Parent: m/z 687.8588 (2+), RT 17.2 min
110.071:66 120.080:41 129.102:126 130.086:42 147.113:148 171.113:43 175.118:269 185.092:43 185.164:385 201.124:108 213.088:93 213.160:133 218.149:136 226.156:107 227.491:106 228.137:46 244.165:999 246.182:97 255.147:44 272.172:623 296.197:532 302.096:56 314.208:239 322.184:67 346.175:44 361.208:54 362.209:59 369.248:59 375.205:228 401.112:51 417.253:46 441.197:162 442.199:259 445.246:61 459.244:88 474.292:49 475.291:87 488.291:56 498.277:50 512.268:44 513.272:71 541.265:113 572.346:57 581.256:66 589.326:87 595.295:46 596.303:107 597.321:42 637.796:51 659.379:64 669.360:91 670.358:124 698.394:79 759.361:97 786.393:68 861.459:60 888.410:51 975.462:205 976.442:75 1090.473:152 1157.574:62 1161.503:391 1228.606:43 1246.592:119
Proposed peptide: KGPSTVTDLEEAK (0.90)
Elemental formula: C58H99N15O23 | Monoisotopic mass: 1373.7038 Da | Precursor mass error: -0.6 ppm | Bond coverage: 5 of 12 | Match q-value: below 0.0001 | Taxon: Bos taurus | Observed mass: 1373.703 Da | Order taken from the database: P3-D8, L9-E11
Labelled peaks: 147.11 [y1] | 218.15 [y2] | 129.10 [y1-18] | 1246.59 [y12] | 201.12 [y2-17] | 589.33 [y5] | 786.39 [b8] | 1157.57 [b11] | 595.30 [y11^2] | 1228.61 [b12] | 130.09 [y1-17]

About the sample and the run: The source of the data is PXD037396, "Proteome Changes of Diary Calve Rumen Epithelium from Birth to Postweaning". The sample analysed here came from Bos taurus. Recorded for this sample: strain: Holstein; material: rumen epithelium. The protein sample was treated with trypsin for digestion. Instrument and fragmentation method: Q Exactive HF, HCD.